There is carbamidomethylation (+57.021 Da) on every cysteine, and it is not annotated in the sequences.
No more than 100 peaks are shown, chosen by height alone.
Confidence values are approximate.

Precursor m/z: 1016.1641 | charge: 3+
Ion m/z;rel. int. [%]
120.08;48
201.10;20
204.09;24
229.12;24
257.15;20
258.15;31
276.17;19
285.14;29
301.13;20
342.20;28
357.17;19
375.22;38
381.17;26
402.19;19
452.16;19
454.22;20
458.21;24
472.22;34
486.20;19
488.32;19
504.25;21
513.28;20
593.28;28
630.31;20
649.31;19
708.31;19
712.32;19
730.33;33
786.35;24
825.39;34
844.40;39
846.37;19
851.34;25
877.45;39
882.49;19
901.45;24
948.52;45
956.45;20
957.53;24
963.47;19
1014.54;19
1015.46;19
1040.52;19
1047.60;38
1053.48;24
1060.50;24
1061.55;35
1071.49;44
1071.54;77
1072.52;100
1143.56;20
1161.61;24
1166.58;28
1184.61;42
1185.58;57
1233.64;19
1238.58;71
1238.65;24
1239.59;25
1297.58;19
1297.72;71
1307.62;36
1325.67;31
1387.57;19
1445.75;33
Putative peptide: HFTNETLLDILFYNSPTYCQTIVEK (confidence 90%)
Calculated monoisotopic mass: 3045.4794 Da
Precursor error: -2.9 ppm
Intensity explained: 29%
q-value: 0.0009
Stretches of unproven order: H1-F2, T3-T6, L7-D9, L11-N14, S15-T17, C19-T21, V23-K25
Fragment assignments: 375.22 is y3; 488.32 is y4; 877.45 is y7; 1040.52 is y8; 1325.67 is y11; 285.14 is b2; 730.33 is b6; 1071.54 is b9; 1184.61 is b10; 258.15 is y2-H2O; 1307.62 is y11-H2O; 712.32 is b6-H2O; 825.39 is b7-H2O; 1053.48 is b9-H2O; 1166.58 is b10-H2O; 452.16 is YCQ internal; 120.08 is imm(F)

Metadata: organism=Homo sapiens. Sample details: material: induced pluripotent stem cells; strain: 32R1-P32. The proteins were cleaved with trypsin. Measured on TripleTOF 5600.